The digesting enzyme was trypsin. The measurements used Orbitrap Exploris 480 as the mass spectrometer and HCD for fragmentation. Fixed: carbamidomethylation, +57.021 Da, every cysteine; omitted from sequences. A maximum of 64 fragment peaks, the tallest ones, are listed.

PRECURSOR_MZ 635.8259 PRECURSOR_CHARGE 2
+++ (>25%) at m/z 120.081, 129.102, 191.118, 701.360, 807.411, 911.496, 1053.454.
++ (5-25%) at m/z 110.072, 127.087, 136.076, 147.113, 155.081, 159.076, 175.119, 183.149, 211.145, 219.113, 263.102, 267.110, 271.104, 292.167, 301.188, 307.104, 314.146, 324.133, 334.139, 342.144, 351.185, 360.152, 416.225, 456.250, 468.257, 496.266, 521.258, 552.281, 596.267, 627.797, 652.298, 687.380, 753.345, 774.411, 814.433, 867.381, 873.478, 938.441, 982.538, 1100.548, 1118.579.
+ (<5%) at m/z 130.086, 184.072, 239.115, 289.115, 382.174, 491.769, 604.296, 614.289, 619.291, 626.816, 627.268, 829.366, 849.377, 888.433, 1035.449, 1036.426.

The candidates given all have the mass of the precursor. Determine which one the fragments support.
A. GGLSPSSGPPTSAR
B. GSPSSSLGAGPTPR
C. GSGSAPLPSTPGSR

Option C. Matched ions (b and y): 2 for A, 1 for B and 12 for C.

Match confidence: secure, 99%
Explained peaks:
| m/z | ion |
|---|---|
| 175.119 | y1+ |
| 184.072 | b3-H2O+ |
| 271.104 | b4-H2O+ |
| 289.115 | b4+ |
| 342.144 | b5-H2O+ |
| 351.185 | y7++ |
| 360.152 | b5+ |
| 416.225 | y4+ |
| 456.250 | y9++ |
| 491.769 | y10++ |
| 552.281 | b7-H2O+ |
| 604.296 | y6+ |
| 626.816 | parent-H2O++ |
| 701.360 | y7+ |
| 814.433 | y8+ |
| 911.496 | y9+ |
| 982.538 | y10+ |